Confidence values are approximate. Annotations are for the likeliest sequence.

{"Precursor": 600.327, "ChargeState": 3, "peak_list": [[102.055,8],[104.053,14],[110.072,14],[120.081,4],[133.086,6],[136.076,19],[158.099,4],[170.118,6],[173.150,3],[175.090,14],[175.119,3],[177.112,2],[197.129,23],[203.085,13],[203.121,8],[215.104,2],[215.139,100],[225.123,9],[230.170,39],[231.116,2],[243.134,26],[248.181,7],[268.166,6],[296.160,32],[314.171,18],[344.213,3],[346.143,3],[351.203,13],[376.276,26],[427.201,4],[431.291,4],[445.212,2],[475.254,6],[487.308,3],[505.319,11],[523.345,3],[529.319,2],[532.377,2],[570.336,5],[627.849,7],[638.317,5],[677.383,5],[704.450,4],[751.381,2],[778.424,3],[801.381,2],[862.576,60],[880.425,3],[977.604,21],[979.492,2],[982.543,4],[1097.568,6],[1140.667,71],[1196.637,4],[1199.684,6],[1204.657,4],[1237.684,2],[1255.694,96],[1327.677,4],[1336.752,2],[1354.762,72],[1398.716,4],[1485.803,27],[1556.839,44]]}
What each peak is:
a1+ 102.055
Imm-M 104.053
Imm-Y 136.076
int. AM-CO 175.090
int. AM 203.085
int. MV-CO 203.121
int. VD 215.104
a2+ 215.139
b2-H2O+ 225.123
cleaved tag 230.170
int. MV 231.116
b2+ 243.134
b3-H2O+ 296.160
b3+ 314.171
int. MVD 346.143
y1+ 376.276
b4-H2O+ 427.201
b4+ 445.212
y2-H2O+ 487.308
y2+ 505.319
int. DYDK(+229.16) 751.381
y3+ 862.576
y4+ 977.604
y5+ 1140.667
y6-H2O+ 1237.684
y6+ 1255.694
y7-H2O+ 1336.752
y7+ 1354.762
y8+ 1485.803
y9+ 1556.839
Peptide call: EIAMVDYDK(+229.16)EK(+229.16)
Certainty: 99%
Modified residues: a TMT 6/10/11-plex tag on K9 and a TMT 6/10/11-plex tag on K11
Chemical formula: C74[13C]8H133N15[15N]2O25S
Monoisotopic mass: 1797.9588 Da
Cleavages seen: 9 of 10
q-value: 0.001

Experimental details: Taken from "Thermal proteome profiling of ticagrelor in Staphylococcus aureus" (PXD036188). organism=Staphylococcus aureus. The sample: tmt mix: ticagrelor doses and temperatures (2D thermal proteome profiling). Enzyme: trypsin. MS used: Q Exactive.